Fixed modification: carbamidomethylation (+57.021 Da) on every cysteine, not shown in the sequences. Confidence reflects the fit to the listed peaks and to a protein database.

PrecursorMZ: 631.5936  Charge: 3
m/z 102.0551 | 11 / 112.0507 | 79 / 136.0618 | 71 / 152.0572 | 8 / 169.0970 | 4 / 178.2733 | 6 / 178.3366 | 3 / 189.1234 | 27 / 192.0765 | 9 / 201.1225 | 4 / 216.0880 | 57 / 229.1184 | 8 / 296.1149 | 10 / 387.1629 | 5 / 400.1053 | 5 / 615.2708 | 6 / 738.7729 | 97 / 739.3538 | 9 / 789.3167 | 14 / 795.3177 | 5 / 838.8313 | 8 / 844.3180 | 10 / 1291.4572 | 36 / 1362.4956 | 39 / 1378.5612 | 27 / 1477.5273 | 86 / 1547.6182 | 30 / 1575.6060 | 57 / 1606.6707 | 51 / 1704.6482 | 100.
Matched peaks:
imm E	102.0551
y2	189.1234
int. DL-CO	201.1225
int. DL	229.1184
b3	387.1629
b5	615.2708
b12++	738.7729
b14-NH3++	844.3180
b10	1291.4572
b11	1362.4956
b12-H3PO4	1378.5612
a13	1547.6182
b13	1575.6060
b14-H3PO4	1606.6707
b14	1704.6482
Peptide candidates:
- RDDLDDHS[Phospho]QEANVEVA: good
Mods: phosphorylation on S8; Explained intensity: 58%; Protein: Uncharacterized protein (A0A913XN03); Protein positions: 146-161; Taxon: Exaiptasia diaphana

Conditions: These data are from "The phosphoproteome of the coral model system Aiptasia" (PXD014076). The material is from Exaiptasia diaphana. Conditions of this sample: material: whole anemones; extract: TiO2 phosphopeptide enrichment after high pH fractionation. The peptides come from proteins digested with trypsin. Fragment peaks have been charge-reduced to 1+ wherever their charge could be determined.